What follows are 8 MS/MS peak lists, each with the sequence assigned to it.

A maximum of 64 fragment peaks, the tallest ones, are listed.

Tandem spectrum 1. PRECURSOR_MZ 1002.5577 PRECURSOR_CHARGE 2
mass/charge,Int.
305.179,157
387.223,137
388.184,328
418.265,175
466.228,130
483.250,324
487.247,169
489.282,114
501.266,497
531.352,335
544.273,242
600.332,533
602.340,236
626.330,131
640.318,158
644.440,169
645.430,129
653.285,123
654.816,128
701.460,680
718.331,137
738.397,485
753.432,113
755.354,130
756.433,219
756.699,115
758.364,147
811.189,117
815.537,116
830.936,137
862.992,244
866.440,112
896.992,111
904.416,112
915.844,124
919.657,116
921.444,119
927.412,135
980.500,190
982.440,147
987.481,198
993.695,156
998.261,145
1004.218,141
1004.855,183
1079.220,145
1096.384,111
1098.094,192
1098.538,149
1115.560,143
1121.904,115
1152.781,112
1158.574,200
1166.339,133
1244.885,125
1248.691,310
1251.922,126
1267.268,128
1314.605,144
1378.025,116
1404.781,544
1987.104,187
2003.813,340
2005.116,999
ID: IVSSNVGVDDFGLGILLASK (probable, 90%)
PTMs: none | Calculated mass: 2003.0939 Da | Matched intensity: 35%
Peak identities:
305.179: y3
387.223: b4
388.184: int. VSSN
418.265: y4
483.250: b5-H2O
501.266: b5
531.352: y5
600.332: b6
640.318: b7-NH3
644.440: y6
701.460: y7
756.433: b8
1248.691: y12
1404.781: y14

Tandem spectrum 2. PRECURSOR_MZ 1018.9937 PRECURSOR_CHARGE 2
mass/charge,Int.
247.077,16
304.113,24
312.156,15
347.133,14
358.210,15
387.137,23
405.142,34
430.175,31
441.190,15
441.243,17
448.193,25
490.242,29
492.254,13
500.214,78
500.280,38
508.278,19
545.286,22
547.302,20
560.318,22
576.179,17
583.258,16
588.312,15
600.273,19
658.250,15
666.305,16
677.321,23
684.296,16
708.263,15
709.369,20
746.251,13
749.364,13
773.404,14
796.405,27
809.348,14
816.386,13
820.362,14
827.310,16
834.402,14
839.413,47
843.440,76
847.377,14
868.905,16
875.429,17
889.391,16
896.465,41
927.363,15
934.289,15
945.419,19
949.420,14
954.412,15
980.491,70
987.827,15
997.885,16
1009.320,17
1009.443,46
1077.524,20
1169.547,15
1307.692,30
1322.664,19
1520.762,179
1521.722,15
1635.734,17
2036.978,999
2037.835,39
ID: MDISAPDVEVHGPEWNLK (probable, 90%)
PTMs: none | Calculated mass: 2035.9673 Da | Matched intensity: 52% | Protein match: AHNAK nucleoprotein (Ahnak, E9Q616) | Organism: Mus musculus
Peak identities:
247.077: b2
500.214: b5-H2O
560.318: y4
839.413: y15++
843.440: y7
889.391: b16++
980.491: y8
1307.692: y11
2036.978: parent

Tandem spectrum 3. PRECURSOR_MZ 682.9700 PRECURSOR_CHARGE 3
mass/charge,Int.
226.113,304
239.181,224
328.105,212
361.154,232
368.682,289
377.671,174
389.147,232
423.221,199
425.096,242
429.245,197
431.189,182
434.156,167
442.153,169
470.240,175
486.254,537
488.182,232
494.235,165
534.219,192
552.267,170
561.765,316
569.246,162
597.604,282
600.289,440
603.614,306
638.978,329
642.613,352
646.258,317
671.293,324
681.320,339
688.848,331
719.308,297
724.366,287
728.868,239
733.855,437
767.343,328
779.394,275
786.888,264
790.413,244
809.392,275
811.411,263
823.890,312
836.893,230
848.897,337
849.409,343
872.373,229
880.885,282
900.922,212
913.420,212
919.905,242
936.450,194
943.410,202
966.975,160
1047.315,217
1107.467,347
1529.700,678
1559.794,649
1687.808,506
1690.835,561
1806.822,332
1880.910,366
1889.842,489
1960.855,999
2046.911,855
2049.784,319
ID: SAETEKEM(ox)ANMKEEFEK (probable, 85%); or something unlisted (outside chance, 15%)
PTMs: oxidation on M8 | Calculated mass: 2045.8922 Da | Matched intensity: 14% | Protein match: Myosin-1 (Myh1, Q5SX40) | Organism: Mus musculus
Peak identities:
423.221: y3
552.267: y4
681.320: y5
809.392: y6
1107.467: b10
1529.700: y12
2046.911: parent

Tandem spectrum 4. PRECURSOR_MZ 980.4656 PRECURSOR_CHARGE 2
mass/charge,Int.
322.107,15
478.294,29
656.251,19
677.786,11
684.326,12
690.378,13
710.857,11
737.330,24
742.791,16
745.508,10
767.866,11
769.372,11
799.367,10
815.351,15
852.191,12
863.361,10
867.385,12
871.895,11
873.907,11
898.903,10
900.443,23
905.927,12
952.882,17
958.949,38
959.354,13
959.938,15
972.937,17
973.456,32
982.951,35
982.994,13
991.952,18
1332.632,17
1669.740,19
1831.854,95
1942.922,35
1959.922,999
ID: GAPAEDQDC(cam)GRLPDFIAK (probable, 90%)
PTMs: carbamidomethylation on C9 | Calculated mass: 1958.9156 Da | Matched intensity: 71% | Protein match: Sortilin (Sort1, Q6PHU5) | Organism: Mus musculus
Peak identities:
478.294: y4
690.378: y6
767.866: y13++
815.351: b15++
871.895: b16++
898.903: b17-NH3++
1831.854: y16
1959.922: parent

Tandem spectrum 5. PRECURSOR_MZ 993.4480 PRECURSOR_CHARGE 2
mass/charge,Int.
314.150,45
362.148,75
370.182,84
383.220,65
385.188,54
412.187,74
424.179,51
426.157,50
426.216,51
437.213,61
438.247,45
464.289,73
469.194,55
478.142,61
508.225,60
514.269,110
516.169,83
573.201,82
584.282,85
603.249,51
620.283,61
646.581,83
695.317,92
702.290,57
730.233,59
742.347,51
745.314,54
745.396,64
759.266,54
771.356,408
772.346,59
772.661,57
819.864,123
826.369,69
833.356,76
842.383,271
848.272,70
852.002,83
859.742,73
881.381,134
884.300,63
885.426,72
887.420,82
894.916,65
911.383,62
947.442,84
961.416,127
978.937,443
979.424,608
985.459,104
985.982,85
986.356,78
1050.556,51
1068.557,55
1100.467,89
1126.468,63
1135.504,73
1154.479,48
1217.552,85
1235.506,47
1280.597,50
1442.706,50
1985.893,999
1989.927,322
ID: ESIQEDLAEEAPC(cam)PQGGR (probable, 90%)
PTMs: carbamidomethylation on C13 | Calculated mass: 1984.8796 Da | Matched intensity: 16% | Protein match: Phosphatidylinositol 3,4,5-trisphosphate 5-phosphatase 2 (Inppl1, Q6P549) | Organism: Mus musculus
Peak identities:
514.269: y5
702.290: b6
771.356: y7
819.864: y15-H2O++
842.383: y8
1100.467: y10
1126.468: b10-H2O
1154.479: y11-NH3

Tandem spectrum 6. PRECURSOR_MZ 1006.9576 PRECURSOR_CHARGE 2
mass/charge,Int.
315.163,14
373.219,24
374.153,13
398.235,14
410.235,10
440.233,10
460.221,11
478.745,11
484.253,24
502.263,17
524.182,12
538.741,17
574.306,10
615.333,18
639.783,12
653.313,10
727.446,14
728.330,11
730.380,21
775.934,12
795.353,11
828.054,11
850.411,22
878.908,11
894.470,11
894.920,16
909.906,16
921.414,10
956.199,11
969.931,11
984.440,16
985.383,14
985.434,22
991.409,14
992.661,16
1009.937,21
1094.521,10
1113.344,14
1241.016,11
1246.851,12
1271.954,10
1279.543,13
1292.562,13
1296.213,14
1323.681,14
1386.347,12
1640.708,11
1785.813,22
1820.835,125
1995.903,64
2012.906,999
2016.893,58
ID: NIYSIMQSC(cam)WDLEPTR (probable, 90%)
PTMs: carbamidomethylation on C9 | Calculated mass: 2011.9132 Da | Matched intensity: 9% | Protein match: Macrophage colony-stimulating factor 1 receptor (Csf1r, P09581) | Organism: Mus musculus
Peak identities:
373.219: y3
460.221: b4-H2O
484.253: y4-H2O
502.263: y4
538.741: y8++
730.380: y6
850.411: b7
1640.708: b13
1785.813: y14

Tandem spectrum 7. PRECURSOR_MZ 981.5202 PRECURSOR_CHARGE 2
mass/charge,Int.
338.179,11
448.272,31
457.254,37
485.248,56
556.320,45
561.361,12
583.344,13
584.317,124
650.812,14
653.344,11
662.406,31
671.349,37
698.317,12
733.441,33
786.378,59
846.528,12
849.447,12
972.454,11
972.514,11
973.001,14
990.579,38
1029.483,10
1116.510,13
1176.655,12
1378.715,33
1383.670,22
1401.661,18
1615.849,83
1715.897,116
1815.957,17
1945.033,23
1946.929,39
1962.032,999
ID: FVTHVSDWGSLATISTIK (secure, 99%)
PTMs: none | Calculated mass: 1961.0258 Da | Matched intensity: 91% | Protein match: Protein CREG1 (Creg1, O88668) | Organism: Mus musculus
Peak identities:
338.179: int. VTH
448.272: y4
457.254: a4
485.248: b4
556.320: a5
561.361: y5
584.317: b5
650.812: b12++
653.344: b6-H2O
662.406: y6
671.349: b6
733.441: y7
786.378: b7
846.528: y8
849.447: y16-H2O++
972.454: b8
972.514: parent-H2O++
973.001: parent-NH3++
990.579: y10
1029.483: b9
1116.510: b10
1176.655: y11
1378.715: y13
1383.670: b13-H2O
1401.661: b13
1715.897: y16
1962.032: parent

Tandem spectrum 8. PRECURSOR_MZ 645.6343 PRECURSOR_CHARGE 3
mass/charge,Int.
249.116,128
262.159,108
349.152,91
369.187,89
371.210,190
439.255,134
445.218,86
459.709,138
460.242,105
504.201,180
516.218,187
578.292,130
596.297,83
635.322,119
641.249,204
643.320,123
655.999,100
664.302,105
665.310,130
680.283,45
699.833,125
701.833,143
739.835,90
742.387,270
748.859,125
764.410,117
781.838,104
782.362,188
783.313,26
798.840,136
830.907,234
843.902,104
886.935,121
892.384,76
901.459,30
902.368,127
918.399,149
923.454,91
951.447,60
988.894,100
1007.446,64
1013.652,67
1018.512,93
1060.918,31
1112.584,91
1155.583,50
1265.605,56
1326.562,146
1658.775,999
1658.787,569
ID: EFPYGGEHYIFFDSVK (probable, 90%)
PTMs: none | Calculated mass: 1933.8887 Da | Matched intensity: 18%
Peak identities:
578.292: y9++
699.833: y12++
742.387: y6
1018.512: y8
1155.583: y9
1658.787: y14

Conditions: Sample species: Mus musculus. The protease used was trypsin. Note that the instrument was timsTOF Pro. Note that fragments of known charge are reported as if singly charged.